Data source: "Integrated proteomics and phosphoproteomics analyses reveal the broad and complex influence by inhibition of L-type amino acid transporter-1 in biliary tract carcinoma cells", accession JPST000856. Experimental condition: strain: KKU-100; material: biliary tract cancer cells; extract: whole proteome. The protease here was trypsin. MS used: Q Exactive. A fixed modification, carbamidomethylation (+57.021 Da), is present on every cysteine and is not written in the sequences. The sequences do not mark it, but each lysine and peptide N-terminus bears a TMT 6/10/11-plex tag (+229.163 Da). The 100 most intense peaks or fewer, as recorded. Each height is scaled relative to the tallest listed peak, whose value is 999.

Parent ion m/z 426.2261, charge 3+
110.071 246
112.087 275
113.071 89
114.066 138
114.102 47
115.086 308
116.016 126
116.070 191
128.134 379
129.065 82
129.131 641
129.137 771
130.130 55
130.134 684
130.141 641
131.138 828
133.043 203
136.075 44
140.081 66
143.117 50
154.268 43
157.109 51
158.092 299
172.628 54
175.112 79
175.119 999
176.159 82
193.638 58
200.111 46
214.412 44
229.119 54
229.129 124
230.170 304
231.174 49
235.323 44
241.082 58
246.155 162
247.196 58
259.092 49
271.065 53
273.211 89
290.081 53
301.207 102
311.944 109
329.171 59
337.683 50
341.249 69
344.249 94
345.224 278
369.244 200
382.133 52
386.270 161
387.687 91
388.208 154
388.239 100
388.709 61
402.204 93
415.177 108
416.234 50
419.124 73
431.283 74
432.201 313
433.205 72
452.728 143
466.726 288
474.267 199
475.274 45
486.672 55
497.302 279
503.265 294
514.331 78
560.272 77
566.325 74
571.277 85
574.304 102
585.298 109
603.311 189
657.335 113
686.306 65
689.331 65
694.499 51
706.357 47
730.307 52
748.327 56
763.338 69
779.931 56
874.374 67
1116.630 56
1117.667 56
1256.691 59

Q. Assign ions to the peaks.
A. R-NH3 immonium 112.087; reporter 128.134; reporter 129.131; reporter 129.137; reporter 130.130; reporter 130.134; reporter 130.141; reporter 131.138; C(cam) immonium 133.043; y1-H2O 157.109; y1-NH3 158.092; y1 175.119; b1++ 193.638; y2-NH3 229.129; intact tag 230.170; intact tag iso1 231.174; y2 246.155; b3-NH3++ 329.171; b3++ 337.683; y3 345.224; b1 386.270; b4++ 402.204; int CEE 419.124; b5++ 466.726; y4 474.267; y4 iso1 475.274; b2-NH3 497.302; b2 514.331; y5-H2O 585.298; y5 603.311; b3-NH3 657.335; y6 763.338; y7-NH3 874.374

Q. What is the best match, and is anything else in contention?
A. RQCEEVAR - 99%
Probably mixed in: ASDADRPCR [z=3] - b2 388.239; y3 432.201; b3 503.265; b4 574.304; b5 689.331